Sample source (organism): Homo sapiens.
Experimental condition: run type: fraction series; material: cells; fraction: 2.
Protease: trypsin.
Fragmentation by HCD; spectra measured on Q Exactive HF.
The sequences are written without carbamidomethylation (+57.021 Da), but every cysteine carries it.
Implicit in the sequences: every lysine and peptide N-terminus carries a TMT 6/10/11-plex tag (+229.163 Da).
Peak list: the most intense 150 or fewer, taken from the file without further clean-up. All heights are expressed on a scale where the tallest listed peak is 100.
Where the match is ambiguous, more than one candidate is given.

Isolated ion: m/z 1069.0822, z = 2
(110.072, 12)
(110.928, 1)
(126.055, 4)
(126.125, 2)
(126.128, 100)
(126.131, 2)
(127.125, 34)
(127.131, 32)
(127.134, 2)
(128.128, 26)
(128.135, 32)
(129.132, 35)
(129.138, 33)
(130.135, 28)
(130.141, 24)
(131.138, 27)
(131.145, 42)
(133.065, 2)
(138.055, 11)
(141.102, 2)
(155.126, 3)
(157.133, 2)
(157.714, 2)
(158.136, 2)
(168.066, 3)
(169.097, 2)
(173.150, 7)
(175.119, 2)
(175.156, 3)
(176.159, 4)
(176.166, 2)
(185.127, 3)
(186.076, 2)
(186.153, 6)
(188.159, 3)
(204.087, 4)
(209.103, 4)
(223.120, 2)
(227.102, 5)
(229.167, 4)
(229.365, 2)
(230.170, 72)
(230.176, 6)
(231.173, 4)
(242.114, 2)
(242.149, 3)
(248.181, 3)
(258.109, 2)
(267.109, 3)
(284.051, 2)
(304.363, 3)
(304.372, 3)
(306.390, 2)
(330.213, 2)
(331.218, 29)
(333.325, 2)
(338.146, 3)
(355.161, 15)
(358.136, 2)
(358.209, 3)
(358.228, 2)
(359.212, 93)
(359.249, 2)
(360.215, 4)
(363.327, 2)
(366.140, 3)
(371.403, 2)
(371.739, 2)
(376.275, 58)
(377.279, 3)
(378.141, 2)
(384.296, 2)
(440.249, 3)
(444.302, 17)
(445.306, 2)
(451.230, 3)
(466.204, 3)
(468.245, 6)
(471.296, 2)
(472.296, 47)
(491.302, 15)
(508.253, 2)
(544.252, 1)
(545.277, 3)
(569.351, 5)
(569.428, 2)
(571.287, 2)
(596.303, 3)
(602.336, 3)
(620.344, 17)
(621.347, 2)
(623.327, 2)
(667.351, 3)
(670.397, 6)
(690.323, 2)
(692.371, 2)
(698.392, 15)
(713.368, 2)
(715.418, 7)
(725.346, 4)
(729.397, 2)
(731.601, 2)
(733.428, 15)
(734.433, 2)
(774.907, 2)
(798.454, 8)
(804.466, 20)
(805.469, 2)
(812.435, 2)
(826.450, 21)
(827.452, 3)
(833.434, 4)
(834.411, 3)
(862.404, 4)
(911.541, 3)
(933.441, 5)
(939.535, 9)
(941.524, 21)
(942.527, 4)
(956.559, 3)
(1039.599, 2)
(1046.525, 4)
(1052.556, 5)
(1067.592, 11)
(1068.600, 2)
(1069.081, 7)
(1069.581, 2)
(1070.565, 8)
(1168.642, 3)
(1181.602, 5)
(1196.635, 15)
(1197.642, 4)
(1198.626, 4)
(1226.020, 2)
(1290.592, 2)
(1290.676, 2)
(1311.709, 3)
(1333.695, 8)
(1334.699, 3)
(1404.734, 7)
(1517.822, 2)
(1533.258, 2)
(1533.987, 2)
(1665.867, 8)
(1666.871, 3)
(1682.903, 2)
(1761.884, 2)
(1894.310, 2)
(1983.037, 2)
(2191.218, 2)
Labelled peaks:
110.072	H immonium
126.125	tag reporter
126.128	tag reporter
126.131	tag reporter
127.125	tag reporter
127.131	tag reporter
127.134	tag reporter
128.128	tag reporter
128.135	tag reporter
129.132	tag reporter
129.138	tag reporter
130.135	tag reporter
130.141	tag reporter
131.138	tag reporter
131.145	tag reporter
157.133	internal AI-28
185.127	internal AI
209.103	internal HA
227.102	internal PE
230.170	intact tag
231.173	intact tag isotope
242.149	internal QL
258.109	internal EQ
267.109	internal EH
331.218	a(1)
338.146	internal EHA
355.161	internal PEQ
359.212	b(1)
359.249	y(1)-17
360.215	b(1) isotope
376.275	y(1)
377.279	y(1) isotope
444.302	a(2)
445.306	a(2) isotope
451.230	internal EHAI
466.204	internal QEHA
468.245	internal LPEQ
472.296	b(2)
491.302	y(2)
508.253	internal LQEH
569.351	b(3)
596.303	internal PEQLQ
602.336	y(3)-18
620.344	y(3)
621.347	y(3) isotope
667.351	b(9)^2
670.397	a(4)
698.392	b(4)
715.418	y(4)-18
725.346	internal PEQLQE
733.428	y(4)
734.433	y(4) isotope
798.454	a(5)
804.466	y(5)
805.469	y(5) isotope
826.450	b(5)
827.452	b(5) isotope
833.434	y(12)^2
911.541	a(6)
939.535	b(6)
941.524	y(6)
942.527	y(6) isotope
1052.556	y(7)-18
1069.081	precursor^2
1069.581	precursor^2 isotope
1168.642	a(8)
1181.602	y(8)-17
1196.635	b(8)
1197.642	b(8) isotope
1198.626	y(8)
1311.709	y(9)
1333.695	b(9)
1334.699	b(9) isotope
1404.734	b(10)
1517.822	b(11)
1665.867	y(12)
1666.871	y(12) isotope
1761.884	b(13)
Assignment: ELPEQLQEHAIEDK (prob. 0.99)
Mods: only the fixed ones | Elemental formula: C88[13C]8H155N21[15N]2O31 | Monoisotopic mass: 2136.1468 Da | Precursor error: +1.4 ppm | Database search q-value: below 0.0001 | Protein's organism: Homo sapiens | Precursor neutral mass: 2136.150 Da | Residues the ladder does not order: Q7-E8